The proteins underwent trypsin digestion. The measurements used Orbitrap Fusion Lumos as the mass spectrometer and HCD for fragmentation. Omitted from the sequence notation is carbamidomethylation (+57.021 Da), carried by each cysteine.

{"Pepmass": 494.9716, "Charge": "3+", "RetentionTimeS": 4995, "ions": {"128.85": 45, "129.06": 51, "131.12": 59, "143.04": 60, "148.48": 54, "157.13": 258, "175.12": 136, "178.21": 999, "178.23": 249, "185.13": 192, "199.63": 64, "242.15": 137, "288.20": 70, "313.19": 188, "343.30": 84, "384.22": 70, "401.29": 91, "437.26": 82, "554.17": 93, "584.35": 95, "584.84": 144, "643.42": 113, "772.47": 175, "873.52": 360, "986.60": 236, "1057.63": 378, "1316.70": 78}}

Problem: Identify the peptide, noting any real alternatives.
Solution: LALQALTEK[+114.0429]LLR
Reliability: 0.98

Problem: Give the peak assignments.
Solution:
mz,ion
175.12,y1
288.20,y2
401.29,y3
643.42,y4
772.47,y5
873.52,y6
437.26,y6++
986.60,y7
1057.63,y8
185.13,b2
584.35,y9-H2O++
157.13,a2
242.15,int(LQ)
313.19,int(ALQ)

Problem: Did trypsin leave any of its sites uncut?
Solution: Missed cleavages: none.

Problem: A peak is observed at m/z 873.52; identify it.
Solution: Identity of m/z 873.52: y6 - the last 6 residues (TEKLLR), charge 1+.

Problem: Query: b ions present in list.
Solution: b2.

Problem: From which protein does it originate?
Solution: Cytoskeleton-associated protein 4 (CKAP4, Q07065), residues 347 to 358.